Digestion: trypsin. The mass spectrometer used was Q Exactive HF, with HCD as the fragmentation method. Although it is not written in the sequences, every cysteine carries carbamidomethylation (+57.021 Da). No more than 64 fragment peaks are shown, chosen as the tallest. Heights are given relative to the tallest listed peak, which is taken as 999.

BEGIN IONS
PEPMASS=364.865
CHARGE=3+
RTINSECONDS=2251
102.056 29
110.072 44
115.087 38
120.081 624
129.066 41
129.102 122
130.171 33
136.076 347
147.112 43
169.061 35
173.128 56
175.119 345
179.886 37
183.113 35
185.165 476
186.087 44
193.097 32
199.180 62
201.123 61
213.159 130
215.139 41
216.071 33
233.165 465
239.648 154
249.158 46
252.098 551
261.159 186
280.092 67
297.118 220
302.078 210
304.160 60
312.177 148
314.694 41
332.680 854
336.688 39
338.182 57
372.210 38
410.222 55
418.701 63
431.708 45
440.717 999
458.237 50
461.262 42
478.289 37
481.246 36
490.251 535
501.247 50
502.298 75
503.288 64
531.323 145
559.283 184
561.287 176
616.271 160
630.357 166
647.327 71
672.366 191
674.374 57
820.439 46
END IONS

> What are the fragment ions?
y7²⁺ = 440.717 | y5²⁺ = 332.680 | imm. F = 120.081 | y8²⁺ = 490.251 | a2 = 185.165 | y1 = 175.119 | y3²⁺ = 239.648 | b2 = 213.159 | y5-NH3 = 647.327 | int VT = 201.123 | int VT-CO = 173.128 | y7-H2O²⁺ = 431.708 | y3-NH3 = 461.262 | y3 = 478.289 | y8-H2O²⁺ = 481.246 | int VT-H2O = 183.113 | imm. E = 102.056

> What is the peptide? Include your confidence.
IVTDGEFRR (99%)

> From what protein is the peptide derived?
5-methyltetrahydropteroyltriglutamate--homocysteine methyltransferase (BSQ49_09375, A0A3S6QQL4, Liquorilactobacillus hordei), residues 61 to 69.